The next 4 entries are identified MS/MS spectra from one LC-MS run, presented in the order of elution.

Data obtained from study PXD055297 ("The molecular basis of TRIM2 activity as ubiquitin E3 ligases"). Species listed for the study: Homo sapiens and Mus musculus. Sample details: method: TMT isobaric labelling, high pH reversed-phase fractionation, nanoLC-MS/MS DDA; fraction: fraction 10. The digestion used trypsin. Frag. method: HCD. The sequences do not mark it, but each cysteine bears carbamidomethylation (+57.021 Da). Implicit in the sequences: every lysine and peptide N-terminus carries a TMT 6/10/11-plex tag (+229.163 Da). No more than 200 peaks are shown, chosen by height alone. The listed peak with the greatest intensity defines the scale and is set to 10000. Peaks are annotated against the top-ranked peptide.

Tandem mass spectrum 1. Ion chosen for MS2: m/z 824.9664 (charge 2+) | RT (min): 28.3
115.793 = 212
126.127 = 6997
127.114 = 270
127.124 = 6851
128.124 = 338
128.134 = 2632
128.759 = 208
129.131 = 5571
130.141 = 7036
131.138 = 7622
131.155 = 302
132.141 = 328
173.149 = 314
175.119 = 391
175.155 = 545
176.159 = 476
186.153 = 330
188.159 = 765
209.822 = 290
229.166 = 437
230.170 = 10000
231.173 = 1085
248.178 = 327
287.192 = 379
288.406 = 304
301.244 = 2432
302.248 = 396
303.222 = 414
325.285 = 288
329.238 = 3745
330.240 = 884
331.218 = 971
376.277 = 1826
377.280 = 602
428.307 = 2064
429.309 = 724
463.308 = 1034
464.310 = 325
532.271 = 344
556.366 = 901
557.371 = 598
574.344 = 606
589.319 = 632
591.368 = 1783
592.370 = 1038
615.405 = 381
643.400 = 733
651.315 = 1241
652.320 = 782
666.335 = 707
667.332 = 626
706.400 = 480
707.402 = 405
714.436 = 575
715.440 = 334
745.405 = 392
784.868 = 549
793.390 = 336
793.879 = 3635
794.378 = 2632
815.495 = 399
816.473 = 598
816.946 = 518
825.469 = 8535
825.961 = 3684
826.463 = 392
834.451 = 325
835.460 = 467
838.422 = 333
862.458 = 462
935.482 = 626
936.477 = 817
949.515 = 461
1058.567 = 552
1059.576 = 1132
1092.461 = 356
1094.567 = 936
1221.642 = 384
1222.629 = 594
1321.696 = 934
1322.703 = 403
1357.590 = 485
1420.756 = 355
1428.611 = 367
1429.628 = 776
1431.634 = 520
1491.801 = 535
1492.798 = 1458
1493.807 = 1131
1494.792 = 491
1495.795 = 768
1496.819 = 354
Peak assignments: 376.28 -> y1 | 463.31 -> y2 | 591.37 -> y3 | 706.40 -> y4 | 834.45 -> y5 | 1221.64 -> y9 | 329.24 -> b1 | 428.31 -> b2 | 556.37 -> b3 | 643.40 -> b4 | 714.44 -> b5 | 1058.57 -> b8 | 574.34 -> y3-NH3 | 301.24 -> a1 | 615.41 -> a4 | 230.17 -> whole tag | 126.13 -> reporter ion | 127.12 -> reporter ion | 128.12 -> reporter ion | 128.13 -> reporter ion | 129.13 -> reporter ion | 130.14 -> reporter ion | 131.14 -> reporter ion | 132.14 -> reporter ion M+1 | 231.17 -> whole tag M+1 | 302.25 -> a1 M+1 | 330.24 -> b1 M+1 | 377.28 -> y1 M+1 | 429.31 -> b2 M+1 | 464.31 -> y2 M+1 | 557.37 -> b3 M+1 | 592.37 -> y3 M+1 | 707.40 -> y4 M+1 | 715.44 -> b5 M+1
Best match: VVQSATQDQSK
Confidence: very high, 99%
Competing matches: -
Modifications: only the fixed ones | Formula: C64[13C]8H123N17[15N]2O24 | Monoisotopic mass: 1647.9197 Da | Precursor mass error: -0.9 ppm | Protein: RNA-binding protein 28 (Rbm28, Q8CGC6) | Organism: Mus musculus | Measured neutral mass: 1647.918 Da

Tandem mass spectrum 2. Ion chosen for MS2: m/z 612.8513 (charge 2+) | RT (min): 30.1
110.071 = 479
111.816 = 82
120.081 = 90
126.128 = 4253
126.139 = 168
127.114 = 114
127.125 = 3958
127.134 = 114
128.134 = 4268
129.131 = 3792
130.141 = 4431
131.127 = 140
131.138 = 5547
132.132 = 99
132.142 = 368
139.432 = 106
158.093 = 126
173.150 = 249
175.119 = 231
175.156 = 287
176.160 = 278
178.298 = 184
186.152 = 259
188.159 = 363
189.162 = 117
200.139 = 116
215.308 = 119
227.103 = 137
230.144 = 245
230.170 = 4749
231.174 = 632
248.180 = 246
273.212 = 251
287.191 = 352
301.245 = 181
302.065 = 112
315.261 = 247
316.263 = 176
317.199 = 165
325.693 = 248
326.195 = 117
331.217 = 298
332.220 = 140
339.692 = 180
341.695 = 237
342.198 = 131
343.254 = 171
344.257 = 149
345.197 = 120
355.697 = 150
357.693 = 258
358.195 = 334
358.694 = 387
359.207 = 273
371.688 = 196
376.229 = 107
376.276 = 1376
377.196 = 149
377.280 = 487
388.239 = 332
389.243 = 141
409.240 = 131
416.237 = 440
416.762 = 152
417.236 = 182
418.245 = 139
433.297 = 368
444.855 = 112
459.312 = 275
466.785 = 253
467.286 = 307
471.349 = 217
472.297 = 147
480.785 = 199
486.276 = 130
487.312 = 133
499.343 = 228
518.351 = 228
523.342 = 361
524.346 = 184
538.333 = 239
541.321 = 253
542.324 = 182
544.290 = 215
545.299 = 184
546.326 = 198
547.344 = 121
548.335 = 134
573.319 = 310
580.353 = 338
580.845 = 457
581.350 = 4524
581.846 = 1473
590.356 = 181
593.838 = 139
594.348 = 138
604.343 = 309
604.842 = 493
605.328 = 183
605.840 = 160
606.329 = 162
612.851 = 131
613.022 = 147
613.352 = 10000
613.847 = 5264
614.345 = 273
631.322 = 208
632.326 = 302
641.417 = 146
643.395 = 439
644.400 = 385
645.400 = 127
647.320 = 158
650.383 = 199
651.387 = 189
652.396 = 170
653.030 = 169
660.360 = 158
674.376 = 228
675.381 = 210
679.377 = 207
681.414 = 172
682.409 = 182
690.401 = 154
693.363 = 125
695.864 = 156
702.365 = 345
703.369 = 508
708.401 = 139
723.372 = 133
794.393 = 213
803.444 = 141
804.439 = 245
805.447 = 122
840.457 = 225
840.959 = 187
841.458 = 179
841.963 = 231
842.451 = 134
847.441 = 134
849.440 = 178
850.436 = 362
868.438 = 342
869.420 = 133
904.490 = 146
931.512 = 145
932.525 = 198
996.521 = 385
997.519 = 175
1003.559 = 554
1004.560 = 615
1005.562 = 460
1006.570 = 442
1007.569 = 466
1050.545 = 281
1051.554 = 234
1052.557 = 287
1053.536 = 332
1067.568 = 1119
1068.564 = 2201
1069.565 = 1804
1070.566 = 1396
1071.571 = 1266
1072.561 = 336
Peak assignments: 376.28 -> y1 | 523.34 -> y2 | 681.41 -> y4 | 287.19 -> b1 | 416.24 -> b2 | 544.29 -> b3 | 631.32 -> b4 | 702.37 -> b5 | 849.44 -> b6 | 388.24 -> a2 | 604.34 -> precursor-NH3++ | 612.85 -> precursor++ | 120.08 -> imm F | 230.17 -> whole tag | 126.13 -> reporter ion | 127.13 -> reporter ion | 127.13 -> reporter ion | 128.13 -> reporter ion | 129.13 -> reporter ion | 130.14 -> reporter ion | 131.14 -> reporter ion | 132.14 -> reporter ion M+1 | 231.17 -> whole tag M+1 | 377.28 -> y1 M+1 | 389.24 -> a2 M+1 | 417.24 -> b2 M+1 | 524.35 -> y2 M+1
Best match: GEQSAFK
Confidence: high, 90%
Competing matches: -
Modifications: only the fixed ones | Formula: C49[13C]8H91N11[15N]2O16 | Monoisotopic mass: 1223.6916 Da | Precursor mass error: -2.9 ppm | Measured neutral mass: 1223.688 Da

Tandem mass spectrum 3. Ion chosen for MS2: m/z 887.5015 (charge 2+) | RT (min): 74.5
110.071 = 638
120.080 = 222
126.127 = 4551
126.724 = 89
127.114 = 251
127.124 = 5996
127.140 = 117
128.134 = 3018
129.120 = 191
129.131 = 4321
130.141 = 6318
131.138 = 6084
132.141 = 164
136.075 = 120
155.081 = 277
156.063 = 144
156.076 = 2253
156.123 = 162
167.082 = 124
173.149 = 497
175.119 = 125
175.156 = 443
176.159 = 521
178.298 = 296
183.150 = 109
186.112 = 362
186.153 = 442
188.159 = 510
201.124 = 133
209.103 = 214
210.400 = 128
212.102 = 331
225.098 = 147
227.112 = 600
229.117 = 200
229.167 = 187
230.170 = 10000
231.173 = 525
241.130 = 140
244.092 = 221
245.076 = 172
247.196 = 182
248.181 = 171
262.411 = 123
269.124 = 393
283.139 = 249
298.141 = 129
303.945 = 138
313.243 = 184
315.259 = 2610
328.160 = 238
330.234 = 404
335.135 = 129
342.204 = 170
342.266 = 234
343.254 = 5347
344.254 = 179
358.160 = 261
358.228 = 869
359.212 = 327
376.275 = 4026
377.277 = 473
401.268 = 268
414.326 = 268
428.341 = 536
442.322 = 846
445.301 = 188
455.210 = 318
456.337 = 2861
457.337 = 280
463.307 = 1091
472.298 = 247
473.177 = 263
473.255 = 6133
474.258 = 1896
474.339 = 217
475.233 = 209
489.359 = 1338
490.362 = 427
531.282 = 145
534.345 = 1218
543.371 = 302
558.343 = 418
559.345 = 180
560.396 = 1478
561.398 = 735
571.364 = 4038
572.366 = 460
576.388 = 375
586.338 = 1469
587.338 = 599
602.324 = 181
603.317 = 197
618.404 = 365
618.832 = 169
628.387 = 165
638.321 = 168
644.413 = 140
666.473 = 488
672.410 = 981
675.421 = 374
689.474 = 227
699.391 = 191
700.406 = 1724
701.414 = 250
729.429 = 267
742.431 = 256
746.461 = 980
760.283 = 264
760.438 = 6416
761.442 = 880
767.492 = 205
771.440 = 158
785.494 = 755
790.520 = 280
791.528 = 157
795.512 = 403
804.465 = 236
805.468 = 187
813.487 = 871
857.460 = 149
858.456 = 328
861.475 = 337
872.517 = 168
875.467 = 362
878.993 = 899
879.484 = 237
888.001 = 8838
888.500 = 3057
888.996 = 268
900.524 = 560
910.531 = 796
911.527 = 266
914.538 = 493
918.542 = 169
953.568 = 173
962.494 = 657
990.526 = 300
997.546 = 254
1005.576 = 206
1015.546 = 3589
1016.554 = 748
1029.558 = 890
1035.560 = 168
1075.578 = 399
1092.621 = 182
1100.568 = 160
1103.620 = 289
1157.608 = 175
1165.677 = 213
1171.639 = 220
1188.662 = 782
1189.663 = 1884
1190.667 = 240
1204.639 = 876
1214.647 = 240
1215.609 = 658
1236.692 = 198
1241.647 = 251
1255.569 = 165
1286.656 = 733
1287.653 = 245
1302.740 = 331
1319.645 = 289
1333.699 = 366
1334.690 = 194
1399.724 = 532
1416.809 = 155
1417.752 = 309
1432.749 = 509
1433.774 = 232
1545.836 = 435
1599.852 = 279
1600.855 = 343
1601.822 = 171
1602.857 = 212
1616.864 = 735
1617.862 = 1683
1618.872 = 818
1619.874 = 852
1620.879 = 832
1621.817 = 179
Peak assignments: 376.28 -> y1 | 489.36 -> y2 | 560.40 -> y3 | 675.42 -> y4 | 804.47 -> y5 | 1188.66 -> y9 | 358.23 -> b1 | 473.26 -> b2 | 586.34 -> b3 | 857.46 -> b6 | 543.37 -> y3-NH3 | 900.52 -> y6-NH3 | 1171.64 -> y9-NH3 | 330.23 -> a1 | 558.34 -> a3 | 878.99 -> precursor-NH3++ | 358.16 -> internal-LED | 230.17 -> whole tag | 126.13 -> reporter ion | 127.12 -> reporter ion | 127.14 -> reporter ion | 128.13 -> reporter ion | 129.13 -> reporter ion | 130.14 -> reporter ion | 131.14 -> reporter ion | 132.14 -> reporter ion M+1 | 231.17 -> whole tag M+1 | 377.28 -> y1 M+1 | 474.26 -> b2 M+1 | 490.36 -> y2 M+1 | 559.35 -> a3 M+1 | 561.40 -> y3 M+1 | 587.34 -> b3 M+1 | 805.47 -> y5 M+1
Best match: QDIPSSLEDALK
Confidence: very high, 99%
Competing matches: -
Modifications: only the fixed ones | Formula: C72[13C]8H134N16[15N]2O26 | Monoisotopic mass: 1772.9926 Da | Precursor mass error: -2.3 ppm | Protein: Kinetochore-associated protein 1 (Kntc1, Q8C3Y4) | Organism: Mus musculus | Measured neutral mass: 1772.988 Da

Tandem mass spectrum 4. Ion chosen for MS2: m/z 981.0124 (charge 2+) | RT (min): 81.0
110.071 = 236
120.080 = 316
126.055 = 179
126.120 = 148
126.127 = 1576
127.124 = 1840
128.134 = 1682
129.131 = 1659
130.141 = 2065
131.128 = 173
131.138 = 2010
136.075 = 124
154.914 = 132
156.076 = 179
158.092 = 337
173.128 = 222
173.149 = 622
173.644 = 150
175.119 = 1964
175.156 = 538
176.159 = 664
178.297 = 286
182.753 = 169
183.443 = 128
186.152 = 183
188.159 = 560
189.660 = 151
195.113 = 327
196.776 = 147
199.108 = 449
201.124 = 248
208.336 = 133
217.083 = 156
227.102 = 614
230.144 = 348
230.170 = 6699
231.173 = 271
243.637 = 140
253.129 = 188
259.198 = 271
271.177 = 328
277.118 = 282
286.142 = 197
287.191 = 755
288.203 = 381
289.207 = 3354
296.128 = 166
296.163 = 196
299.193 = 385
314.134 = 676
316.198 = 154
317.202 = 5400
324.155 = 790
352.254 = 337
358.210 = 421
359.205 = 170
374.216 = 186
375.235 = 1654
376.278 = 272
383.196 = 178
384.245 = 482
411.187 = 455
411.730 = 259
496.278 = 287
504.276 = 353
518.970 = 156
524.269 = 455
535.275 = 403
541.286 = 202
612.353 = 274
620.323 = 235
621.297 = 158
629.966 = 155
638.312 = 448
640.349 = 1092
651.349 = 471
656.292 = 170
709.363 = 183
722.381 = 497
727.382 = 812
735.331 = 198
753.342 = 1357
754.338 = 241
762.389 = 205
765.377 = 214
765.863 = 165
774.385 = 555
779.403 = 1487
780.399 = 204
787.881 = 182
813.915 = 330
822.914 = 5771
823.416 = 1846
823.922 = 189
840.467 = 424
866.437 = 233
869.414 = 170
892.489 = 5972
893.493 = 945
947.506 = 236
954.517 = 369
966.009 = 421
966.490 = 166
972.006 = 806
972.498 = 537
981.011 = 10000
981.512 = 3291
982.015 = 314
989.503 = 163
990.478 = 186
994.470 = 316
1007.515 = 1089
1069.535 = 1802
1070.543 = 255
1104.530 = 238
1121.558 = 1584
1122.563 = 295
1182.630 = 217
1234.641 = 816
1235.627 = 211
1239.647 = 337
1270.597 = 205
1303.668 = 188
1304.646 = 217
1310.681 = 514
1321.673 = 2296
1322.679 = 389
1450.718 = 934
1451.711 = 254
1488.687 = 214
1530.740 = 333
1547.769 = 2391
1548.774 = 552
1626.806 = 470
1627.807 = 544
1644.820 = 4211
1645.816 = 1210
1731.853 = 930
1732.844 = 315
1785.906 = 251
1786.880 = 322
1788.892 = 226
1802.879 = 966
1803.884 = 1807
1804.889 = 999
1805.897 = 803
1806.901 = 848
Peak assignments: 175.12 -> y1 | 288.20 -> y2 | 375.24 -> y3 | 504.28 -> y4 | 651.35 -> y5 | 722.38 -> y6 | 779.40 -> y7 | 892.49 -> y8 | 1007.52 -> y9 | 1121.56 -> y10 | 1234.64 -> y11 | 1321.67 -> y12 | 1450.72 -> y13 | 1547.77 -> y14 | 774.39 -> y14++ | 1644.82 -> y15 | 822.91 -> y15++ | 317.20 -> b1 | 640.35 -> b4 | 727.38 -> b5 | 840.47 -> b6 | 954.52 -> b7 | 1069.54 -> b8 | 1182.63 -> b9 | 1239.65 -> b10 | 1310.68 -> b11 | 158.09 -> y1-NH3 | 271.18 -> y2-NH3 | 358.21 -> y3-NH3 | 989.50 -> y9-H2O | 1104.53 -> y10-NH3 | 1303.67 -> y12-H2O | 1304.65 -> y12-NH3 | 1530.74 -> y14-NH3 | 765.38 -> y14-H2O++ | 1626.81 -> y15-H2O | 1627.81 -> y15-NH3 | 813.92 -> y15-H2O++ | 289.21 -> a1 | 612.35 -> a4 | 972.01 -> precursor-H2O++ | 981.01 -> precursor++ | 173.13 -> internal-SL-CO | 195.11 -> internal-PP | 199.11 -> internal-PE-CO | 201.12 -> internal-SL | 217.08 -> internal-ES | 227.10 -> internal-PE | 277.12 -> internal-FE | 314.13 -> internal-PES | 324.16 -> internal-PPE | 411.19 -> internal-PPES | 524.27 -> internal-PPESL | 638.31 -> internal-PPESLN | 656.29 -> internal-PESLND | 120.08 -> imm F | 230.17 -> whole tag | 126.12 -> reporter ion | 126.13 -> reporter ion | 127.12 -> reporter ion | 128.13 -> reporter ion | 129.13 -> reporter ion | 130.14 -> reporter ion | 131.14 -> reporter ion | 231.17 -> whole tag M+1 | 823.42 -> y15++ M+1 | 823.92 -> y15++ M+2 | 893.49 -> y8 M+1 | 981.51 -> precursor++ M+1 | 982.02 -> precursor++ M+2 | 1070.54 -> b8 M+1 | 1122.56 -> y10 M+1 | 1322.68 -> y12 M+1 | 1451.71 -> y13 M+1 | 1548.77 -> y14 M+1 | 1645.82 -> y15 M+1
Best match: SPPESLNDLGAFESLR
Confidence: very high, 99%
Competing matches: -
Modifications: only the fixed ones | Formula: C83[13C]4H138N21[15N]O29 | Monoisotopic mass: 1960.0105 Da | Precursor mass error: -0.1 ppm | Protein: Syndetin (Vps50, Q8CI71) | Organism: Mus musculus | Measured neutral mass: 1960.010 Da